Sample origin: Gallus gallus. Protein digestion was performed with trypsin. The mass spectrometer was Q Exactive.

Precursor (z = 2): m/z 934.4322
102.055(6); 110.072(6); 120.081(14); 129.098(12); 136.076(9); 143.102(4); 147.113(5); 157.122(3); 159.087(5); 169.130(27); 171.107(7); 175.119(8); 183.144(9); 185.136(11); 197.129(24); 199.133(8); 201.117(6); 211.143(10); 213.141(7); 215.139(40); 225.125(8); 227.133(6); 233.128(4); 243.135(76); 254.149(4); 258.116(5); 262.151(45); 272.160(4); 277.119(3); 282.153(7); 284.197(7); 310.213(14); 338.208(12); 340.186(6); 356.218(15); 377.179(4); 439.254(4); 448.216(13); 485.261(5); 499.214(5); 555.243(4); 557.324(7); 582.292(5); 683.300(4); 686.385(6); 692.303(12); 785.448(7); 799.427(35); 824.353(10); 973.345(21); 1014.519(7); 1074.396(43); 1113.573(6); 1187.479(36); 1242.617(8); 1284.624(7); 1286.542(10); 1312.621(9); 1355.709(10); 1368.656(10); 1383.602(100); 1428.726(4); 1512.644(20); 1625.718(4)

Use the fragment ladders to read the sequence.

The precursor at m/z 934.4322, charge 2+, has a neutral mass of 1866.850 Da.

The y series goes from the C-terminus, and its starting value is water plus a proton (19.018):
y1 175.119: +156.101 = R
y2 262.151: +87.032 = S
y3 377.179: +115.028 = D
y4 448.216: +71.037 = A
y? 824.353: +376.137 = a stretch that the mass alone does not identify
y? 973.345: +148.992 = C(+45.99)
y? 1074.396: +101.051 = T
y? 1187.479: +113.083 = L/I
y? 1286.542: +99.063 = V
y? 1383.602: +97.060 = P
y? 1512.644: +129.042 = E
y? 1625.718: +113.074 = L/I
Delta (MH+ - last y): 242.14 = tentatively E + L/I, or K + N, order unknown

With a proton (1.007) as the starting point, the b ladder from the N-terminus reads:
b2 243.135: +242.128 = tentatively E + L/I, or K + N, order unknown
b3 356.218: +113.083 = L/I
b4 485.261: +129.043 = E

What the steps support is (242.128 Da)LEPVLTC[+45.9877](376.137 Da)ADSR; they leave the rest open. I and L are not distinguished.

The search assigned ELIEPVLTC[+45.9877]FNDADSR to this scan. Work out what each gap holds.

The gap of 242.128 is EL, calculated 242.127.
The gap of 376.137 is FND, calculated 376.138.
Its calculated mass is 1866.849 Da, and the precursor gives 1866.850.

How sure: 0.99
Peak identities:
102.055 → a1+
120.081 → immonium F
175.119 → y1+
197.129 → PV internal
215.139 → a2+
225.125 → b2-H2O+
243.135 → b2+
262.151 → y2+
310.213 → PVL internal
338.208 → b3-H2O+
340.186 → IEP internal
356.218 → b3+
377.179 → y3+
439.254 → IEPV internal
448.216 → y4+
485.261 → b4+
683.300 → y12-H2O++
692.303 → y12++
824.353 → y7+
973.345 → y8+
1074.396 → y9+
1187.479 → y10+
1286.542 → y11+
1383.602 → y12+
1512.644 → y13+
1625.718 → y14+